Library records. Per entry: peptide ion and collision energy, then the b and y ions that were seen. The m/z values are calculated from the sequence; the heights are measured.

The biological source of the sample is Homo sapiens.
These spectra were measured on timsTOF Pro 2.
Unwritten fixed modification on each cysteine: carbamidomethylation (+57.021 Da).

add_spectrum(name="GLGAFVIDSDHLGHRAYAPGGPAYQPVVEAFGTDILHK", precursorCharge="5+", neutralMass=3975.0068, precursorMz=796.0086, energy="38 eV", mz=[228.134,284.172,299.171,363.711,392.222,397.256,501.274,545.308,565.796,615.330,625.367,641.825,658.392,713.390,726.414,777.420,783.436,788.405,858.951,894.470,930.504,975.478,1000.018,1001.541,1046.522,1048.544,1084.063,1112.537,1130.567,1130.584,1229.652,1282.643,1425.774,1646.840], i=[67,48,90,16,68,17,76,47,43,60,37,70,38,73,61,22,69,43,78,69,53,52,55,30,54,35,29,100,57,32,38,44,38,28], ann=["b3","y2","b4","y6++","y7++","y3","y9++","b6","y10++","y11++","y5","b13++","b7","y13++","y6","y14++","y7","b15++","y15++","y16++","y8","b10","y19++","y9","b21++","y20++","y21++","b11","b23++","y10","y11","b13","y13","b16"])

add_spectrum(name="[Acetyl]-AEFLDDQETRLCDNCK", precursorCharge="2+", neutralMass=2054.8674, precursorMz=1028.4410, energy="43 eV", mz=[390.166,421.186,536.213,1091.453,1195.519,1247.554,1323.578], i=[61,59,100,31,98,59,31], ann=["b3","y3","y4","b9","y9","b10","y10"])

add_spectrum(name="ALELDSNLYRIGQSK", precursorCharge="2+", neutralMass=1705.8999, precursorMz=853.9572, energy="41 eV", mz=[234.145,314.171,419.225,427.255,532.309,542.282,629.314,688.410,743.357,851.473,856.441,964.557,1019.504,1078.600,1165.632,1175.605,1280.659,1288.690,1345.711,1393.743,1473.770,1522.786,1560.802], i=[24,34,68,71,45,35,31,45,23,80,39,59,32,24,100,32,47,27,31,49,26,26,30], ann=["y2","b3","y4","b4","y5","b5","b6","y6","b7","y7","b8","y8","b9","y9","y10","b10","y11","b11","b12","y12","b13","y13","b14"])

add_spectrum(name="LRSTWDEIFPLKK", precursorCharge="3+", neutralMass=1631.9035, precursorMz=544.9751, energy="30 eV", mz=[275.208,316.710,373.252,380.193,388.292,444.714,458.272,485.345,495.287,501.256,632.413,644.352,745.497,759.378,874.540,888.421,989.567,1001.505,1148.573], i=[28,38,36,21,16,33,23,78,28,23,100,26,28,66,32,82,41,22,19], ann=["y2","y5++","y6++","b6++","y3","b7++","b4","y4","y8++","b8++","y5","b5","y6","b6","y7","b7","y8","b8","b9"])

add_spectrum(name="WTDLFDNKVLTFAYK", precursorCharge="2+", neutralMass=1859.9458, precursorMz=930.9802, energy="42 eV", mz=[310.176,381.213,403.161,629.329,742.413,778.341,841.482,892.384,1119.547,1198.647,1232.631,1345.715,1480.747,1573.826], i=[100,61,27,25,31,35,53,50,31,11,40,46,20,39], ann=["y2","y3","b3","y5","y6","b6","y7","b7","b9","y10","b10","y11","b12","y13"])

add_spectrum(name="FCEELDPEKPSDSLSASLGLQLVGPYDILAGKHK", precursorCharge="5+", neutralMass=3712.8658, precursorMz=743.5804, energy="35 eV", mz=[284.172,308.106,412.267,437.149,469.288,522.795,540.325,566.192,571.322,599.833,649.367,653.409,679.276,705.909,766.493,767.822,769.938,794.303,824.364,826.480,854.991,867.880,881.520,891.355,903.399,911.533,946.915,955.049,990.568,1003.457,1020.398,1031.967,1034.083,1044.584,1141.636,1148.493,1152.539,1198.658,1297.726,1332.578,1410.810], i=[100,58,33,36,10,40,38,22,45,59,57,31,39,45,40,45,56,41,49,35,33,25,97,9,23,30,43,16,32,55,31,35,23,33,28,34,30,37,24,22,24], ann=["y2","b2","y3","b3","y4","y9++","y5","b4","y10++","y11++","y12++","y6","b5","y13++","y7","b13++","y14++","b6","b14++","y15++","y16++","b15++","y8","b7","b16++","y17++","b17++","y18++","y19++","b18++","b8","b19++","y20++","y9","y10","b9","b21++","y11","y12","b11","y13"])

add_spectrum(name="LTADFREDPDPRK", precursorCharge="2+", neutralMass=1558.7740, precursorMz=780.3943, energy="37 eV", mz=[400.267,612.346,704.373,856.416,948.442,1160.522], i=[100,50,43,29,77,97], ann=["y3","y5","b6","y7","b8","b10"])